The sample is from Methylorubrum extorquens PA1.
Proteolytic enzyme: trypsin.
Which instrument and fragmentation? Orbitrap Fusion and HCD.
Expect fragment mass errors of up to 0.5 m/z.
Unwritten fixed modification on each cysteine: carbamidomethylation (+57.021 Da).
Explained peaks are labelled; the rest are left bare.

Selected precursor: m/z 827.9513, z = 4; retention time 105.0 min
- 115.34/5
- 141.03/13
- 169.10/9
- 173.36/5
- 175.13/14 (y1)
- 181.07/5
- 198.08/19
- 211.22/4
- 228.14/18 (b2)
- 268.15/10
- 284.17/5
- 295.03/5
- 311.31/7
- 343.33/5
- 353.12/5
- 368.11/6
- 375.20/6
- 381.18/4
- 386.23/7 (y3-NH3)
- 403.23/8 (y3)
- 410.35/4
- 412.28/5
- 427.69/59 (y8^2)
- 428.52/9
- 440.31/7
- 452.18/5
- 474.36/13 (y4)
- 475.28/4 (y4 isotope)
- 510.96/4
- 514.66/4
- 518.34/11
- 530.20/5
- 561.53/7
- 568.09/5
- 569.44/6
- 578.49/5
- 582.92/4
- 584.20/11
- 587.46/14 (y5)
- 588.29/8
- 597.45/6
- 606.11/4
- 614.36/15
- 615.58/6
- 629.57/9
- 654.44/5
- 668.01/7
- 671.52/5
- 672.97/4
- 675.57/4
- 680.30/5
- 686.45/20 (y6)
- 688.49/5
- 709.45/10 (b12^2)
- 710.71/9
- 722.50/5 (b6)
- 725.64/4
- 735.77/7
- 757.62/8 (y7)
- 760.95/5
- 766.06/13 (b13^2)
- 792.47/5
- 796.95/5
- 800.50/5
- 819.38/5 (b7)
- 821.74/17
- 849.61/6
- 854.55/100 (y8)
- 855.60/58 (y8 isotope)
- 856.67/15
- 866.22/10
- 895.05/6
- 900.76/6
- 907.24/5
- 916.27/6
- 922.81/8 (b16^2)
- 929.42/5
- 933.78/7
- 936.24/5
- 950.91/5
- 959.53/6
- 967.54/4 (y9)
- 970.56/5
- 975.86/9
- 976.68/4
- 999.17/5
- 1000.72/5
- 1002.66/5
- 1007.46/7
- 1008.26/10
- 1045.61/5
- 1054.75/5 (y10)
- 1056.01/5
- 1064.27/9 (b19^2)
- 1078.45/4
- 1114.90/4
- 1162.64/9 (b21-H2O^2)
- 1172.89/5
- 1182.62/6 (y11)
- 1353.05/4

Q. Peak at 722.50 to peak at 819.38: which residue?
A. Measured gap 96.88 versus residue mass 97.05: a match to proline (P).

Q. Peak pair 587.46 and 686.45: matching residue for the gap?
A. Peak-to-peak difference 98.99; matches valine (V), residue mass 99.07.

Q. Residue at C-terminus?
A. Arginine, symbol R.

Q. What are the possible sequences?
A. LNIDEHPGVWQQIGQQLGLQSIPAVIAIDR
Confidence: 99%
Other candidates: nothing close

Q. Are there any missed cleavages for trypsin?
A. No, none.

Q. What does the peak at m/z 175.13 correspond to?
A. That's y1 at m/z 175.13, in other words the last residue (R), charge 1+.

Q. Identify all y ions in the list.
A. y1, y3, y4, y5, y6, y7, y8, y9, y10 and y11.